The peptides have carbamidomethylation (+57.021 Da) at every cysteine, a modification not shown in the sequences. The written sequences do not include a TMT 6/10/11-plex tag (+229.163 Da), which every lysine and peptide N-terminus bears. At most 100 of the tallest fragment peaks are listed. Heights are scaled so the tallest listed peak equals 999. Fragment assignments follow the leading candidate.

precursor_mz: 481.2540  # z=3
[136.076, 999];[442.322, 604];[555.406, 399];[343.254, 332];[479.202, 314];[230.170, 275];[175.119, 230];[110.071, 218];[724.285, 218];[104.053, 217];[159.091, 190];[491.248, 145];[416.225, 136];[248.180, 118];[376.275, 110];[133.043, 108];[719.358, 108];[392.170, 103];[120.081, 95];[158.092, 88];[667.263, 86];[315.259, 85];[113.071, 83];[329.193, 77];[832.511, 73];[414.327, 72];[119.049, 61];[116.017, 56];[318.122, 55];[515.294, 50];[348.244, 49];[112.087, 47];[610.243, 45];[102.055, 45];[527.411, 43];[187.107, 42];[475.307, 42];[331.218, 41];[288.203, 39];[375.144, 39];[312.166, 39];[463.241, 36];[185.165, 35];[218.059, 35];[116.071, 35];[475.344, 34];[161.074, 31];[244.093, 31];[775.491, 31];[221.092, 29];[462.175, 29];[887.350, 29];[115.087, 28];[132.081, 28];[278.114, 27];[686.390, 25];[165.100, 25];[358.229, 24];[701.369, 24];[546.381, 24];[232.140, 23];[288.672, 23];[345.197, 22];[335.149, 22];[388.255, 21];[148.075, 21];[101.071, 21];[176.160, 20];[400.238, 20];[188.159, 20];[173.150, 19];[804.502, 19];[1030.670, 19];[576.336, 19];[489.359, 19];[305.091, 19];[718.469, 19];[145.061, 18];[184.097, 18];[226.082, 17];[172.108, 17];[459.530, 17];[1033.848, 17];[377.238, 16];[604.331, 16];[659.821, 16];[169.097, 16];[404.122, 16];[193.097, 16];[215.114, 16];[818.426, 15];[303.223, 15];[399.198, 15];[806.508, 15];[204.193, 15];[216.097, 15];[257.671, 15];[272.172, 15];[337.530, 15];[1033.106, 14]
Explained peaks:
* 175.12 = y1
* 335.15 = y2
* 392.17 = y3
* 479.20 = y4
* 610.24 = y5
* 667.26 = y6
* 724.29 = y7
* 887.35 = y8
* 343.25 = b1
* 442.32 = b2
* 555.41 = b3
* 718.47 = b4
* 775.49 = b5
* 832.51 = b6
* 158.09 = y1-NH3
* 318.12 = y2-NH3
* 375.14 = y3-NH3
* 462.18 = y4-NH3
* 315.26 = a1
* 414.33 = a2
* 527.41 = a3
* 145.06 = internal SG
* 193.10 = internal YG-CO
* 218.06 = internal GC
* 221.09 = internal YG
* 278.11 = internal YGG
* 305.09 = internal SGC
* 104.05 = imm M
* 112.09 = imm R-NH3
* 133.04 = imm C(cam)
* 136.08 = imm Y
* 230.17 = intact tag
Assignment: LVIYGGMSGCR
Probability: 0.99
Mass error: -1.3 ppm
Share of listed intensity explained: 63%
Bonds covered: 10 of 10
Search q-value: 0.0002
Protein: Host cell factor 1 (Hcfc1, Q61191)
Location: 218-228
Residues whose order the peaks leave open: none

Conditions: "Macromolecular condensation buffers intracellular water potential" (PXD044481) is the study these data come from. Species of origin: Mus musculus. Recorded for this sample: material: primary lung fibroblasts; tmt channels: control, hypoosmotic, hyperosmotic, low temperature, high temperature (duplicates) mixed in one run. Digest: trypsin. The instrument was Q Exactive, and the fragmentation method was HCD.